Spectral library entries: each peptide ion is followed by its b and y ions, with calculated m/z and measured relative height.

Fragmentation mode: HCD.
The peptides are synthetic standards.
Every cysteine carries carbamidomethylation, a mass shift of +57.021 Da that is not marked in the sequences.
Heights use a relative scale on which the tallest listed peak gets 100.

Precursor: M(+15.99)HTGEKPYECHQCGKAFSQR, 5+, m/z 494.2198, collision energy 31
884.39 6 y(14) 2+ | 835.86 15 y(13) 2+ | 793.43 5 y(7) | 754.33 11 y(12) 2+ | 700.31 7 b(6) | 689.81 13 y(11) 2+ | 625.25 5 b(10) 2+ | 609.79 14 y(10) 2+ |
608.32 30 y(5) | 589.93 100 y(14) 3+ | 572.21 19 b(5) | 557.58 30 y(13) 3+ | 545.24 6 b(9) 2+ | 541.26 14 y(9) 2+ | 537.28 35 y(4) | 503.22 6 y(12) 3+ |
477.23 35 y(8) 2+ | 460.21 15 y(11) 3+ | 406.86 6 y(10) 3+ | 390.21 42 y(3) | 386.15 8 b(3) | 303.18 7 y(2) | 285.10 28 b(2) | 269.14 4 y(4) 2+ |
175.12 9 y(1)

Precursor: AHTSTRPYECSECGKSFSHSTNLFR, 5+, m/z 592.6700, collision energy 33
1195.59 7 y(10) | 961.48 15 y(8) | 874.45 18 y(7) | 855.05 14 y(21) 3+ | 835.39 14 y(14) 2+ | 821.37 13 y(20) 3+ | 818.83 8 b(14) 2+ | 770.87 11 y(13) 2+ |
737.39 100 y(6) | 710.30 11 b(12) 2+ | 695.96 8 b(18) 3+ | 690.85 15 y(12) 2+ | 650.36 86 y(5) | 645.78 12 b(11) 2+ | 598.30 30 y(10) 2+ | 586.27 14 y(15) 3+ |
557.26 7 y(14) 3+ | 554.78 12 y(9) 2+ | 549.31 84 y(4) | 514.25 16 y(13) 3+ | 481.25 17 y(8) 2+ | 437.73 19 y(7) 2+ | 435.27 26 y(3) | 397.18 12 b(4) |
322.19 24 y(2) | 209.10 18 b(2) | 175.12 44 y(1)

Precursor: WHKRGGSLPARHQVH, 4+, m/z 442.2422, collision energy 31
922.50 1 b(8) | 844.45 2 y(7) | 756.41 9 b(13) 2+ | 747.40 1 y(6) | 721.91 2 y(13) 2+ | 692.38 6 b(12) 2+ | 623.85 2 b(11) 2+ | 579.81 3 y(11) 2+ |
551.30 1 y(10) 2+ | 537.63 9 b(14) 3+ | 527.29 92 y(14) 3+ | 520.26 3 y(4) | 504.61 23 b(13) 3+ | 481.61 55 y(13) 3+ | 479.27 1 y(8) 2+ | 461.92 5 b(12) 3+ |
461.75 5 b(8) 2+ | 452.24 1 b(3) | 438.91 7 y(12) 3+ | 422.73 11 y(7) 2+ | 416.24 3 b(11) 3+ | 405.21 11 b(7) 2+ | 383.20 1 y(3) | 324.15 17 b(2) |
304.67 1 b(4) 2+ | 282.16 1 y(7) 3+ | 260.63 2 y(4) 2+ | 255.15 8 y(2) | 156.08 100 y(1)